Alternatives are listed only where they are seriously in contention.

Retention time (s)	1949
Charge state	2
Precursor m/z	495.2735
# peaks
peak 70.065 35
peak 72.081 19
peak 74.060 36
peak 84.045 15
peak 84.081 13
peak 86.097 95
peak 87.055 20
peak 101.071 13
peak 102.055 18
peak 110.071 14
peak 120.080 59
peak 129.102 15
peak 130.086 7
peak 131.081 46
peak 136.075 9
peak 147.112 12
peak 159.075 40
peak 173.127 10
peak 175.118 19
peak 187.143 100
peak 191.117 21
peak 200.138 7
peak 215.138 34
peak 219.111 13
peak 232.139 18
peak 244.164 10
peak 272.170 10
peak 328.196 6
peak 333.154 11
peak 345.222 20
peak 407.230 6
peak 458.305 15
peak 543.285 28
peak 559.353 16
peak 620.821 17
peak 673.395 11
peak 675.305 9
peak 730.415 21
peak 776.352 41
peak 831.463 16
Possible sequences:
1. SATGNTILGR (99%)
Elemental formula: C40H72N14O15
Monoisotopic mass: 988.5302 Da
Error: +2.3 ppm
Backbone bonds with an ion: 8 of 9
Order not fixed by the main ion series: S1-A2
Explained peaks: y1 (175.118); y2 (232.139); y3 (345.222); y4 (458.305); y5 (559.353); y6 (673.395); y7 (730.415); y8 (831.463); b2 (159.075); y3-NH3 (328.196); y8-H2O 2+ (407.230); a2 (131.081); T immonium (74.060); L/I immonium (86.097); N immonium (87.055)

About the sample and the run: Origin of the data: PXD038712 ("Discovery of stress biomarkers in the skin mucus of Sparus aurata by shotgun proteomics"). The biological source of the sample is Sparus aurata. Recorded for this sample: material: skin mucus; treatment: hypoxia. The digest was prepared with trypsin. Mass spectrometer: Q Exactive.